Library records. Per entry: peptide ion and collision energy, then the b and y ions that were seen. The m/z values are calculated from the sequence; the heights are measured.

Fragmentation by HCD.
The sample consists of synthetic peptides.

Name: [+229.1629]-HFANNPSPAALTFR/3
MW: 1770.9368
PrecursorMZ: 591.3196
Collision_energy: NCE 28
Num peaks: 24
175.119 5 y1
257.652 2 b2^2+
293.171 3 b3^2+
350.192 16 b4^2+
367.229 8 b1
388.227 37 y7^2+
407.214 61 b5^2+
423.235 4 y3
431.743 1 y8^2+
455.740 19 b6^2+
480.269 8 y9^2+
499.256 11 b7^2+
514.298 6 b2
536.319 5 y4
583.301 2 b9^2+
585.335 16 b3
607.356 13 y5
678.393 10 y6
699.378 14 b4
775.446 100 y7
813.421 30 b5
862.478 9 y8
959.531 14 y9
997.505 5 b7

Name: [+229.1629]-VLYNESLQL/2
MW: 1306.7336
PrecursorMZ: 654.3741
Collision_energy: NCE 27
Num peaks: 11
132.102 3 y1
260.160 46 y2
329.239 6 b1
373.245 6 y3
442.323 17 b2
605.386 21 b3
719.429 25 b4
848.472 48 b5
935.504 100 b6
1048.588 89 b7
1176.646 4 b8

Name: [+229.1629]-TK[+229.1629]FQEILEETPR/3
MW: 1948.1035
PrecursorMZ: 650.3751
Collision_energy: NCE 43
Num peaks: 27
175.119 33 y1
272.172 33 y2
331.218 12 b1
344.742 16 b2^2+
373.219 28 y3
418.276 15 b3^2+
482.305 34 b4^2+
502.262 24 y4
546.826 100 b5^2+
603.368 40 b6^2+
631.305 10 y5
659.910 22 b7^2+
688.476 2 b2
724.432 15 b8^2+
744.389 13 y6
788.953 6 b9^2+
809.954 2 y11^2+
835.544 2 b3
839.477 1 b10^2+
857.473 11 y7
888.003 3 b11^2+
963.603 1 b4
986.515 6 y8
1092.645 4 b5
1114.574 4 y9
1205.729 1 b6
1261.642 5 y10

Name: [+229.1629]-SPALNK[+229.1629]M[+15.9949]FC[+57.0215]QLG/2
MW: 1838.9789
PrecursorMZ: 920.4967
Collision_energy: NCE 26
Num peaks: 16
317.202 47 b1
485.292 9 b3
535.342 5 b6^2+
598.376 14 b4
608.860 7 b7^2+
682.394 13 b8^2+
712.419 8 b5
762.409 41 b9^2+
826.439 69 b10^2+
882.981 100 b11^2+
1069.677 6 b6
1128.574 6 y7
1242.617 8 y8
1355.701 4 y9
1363.781 3 b8
1523.791 39 y11

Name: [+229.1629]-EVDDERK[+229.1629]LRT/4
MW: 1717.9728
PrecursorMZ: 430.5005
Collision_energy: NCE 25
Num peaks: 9
301.541 2 y5^3+
344.556 100 y6^3+
359.213 3 b1
382.898 16 y7^3+
421.240 2 y8^3+
454.263 2 y9^3+
458.281 2 b2
573.308 5 b3
688.335 20 b4

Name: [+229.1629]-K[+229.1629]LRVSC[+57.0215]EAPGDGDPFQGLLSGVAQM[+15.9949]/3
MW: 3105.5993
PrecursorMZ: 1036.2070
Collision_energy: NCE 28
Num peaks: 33
166.053 32 y1
294.112 33 y2
365.149 49 y3
464.217 4 y4
521.239 12 y5
521.860 1 b5^2+
608.271 22 y6
666.397 12 b7^2+
701.916 40 b8^2+
721.355 11 y7
750.442 2 b9^2+
778.953 5 b10^2+
834.439 5 y8
836.466 49 b11^2+
864.977 3 b12^2+
891.460 5 y9
922.490 100 b13^2+
971.017 4 b14^2+
1019.519 4 y10
1044.551 16 b15^2+
1108.580 29 b16^2+
1137.091 16 b17^2+
1193.633 33 b18^2+
1250.175 34 b19^2+
1263.640 7 y12
1293.691 13 b20^2+
1322.202 14 b21^2+
1331.787 2 b7
1371.736 28 b22^2+
1402.824 3 b8
1407.255 16 b23^2+
1471.284 4 b24^2+
1671.925 2 b11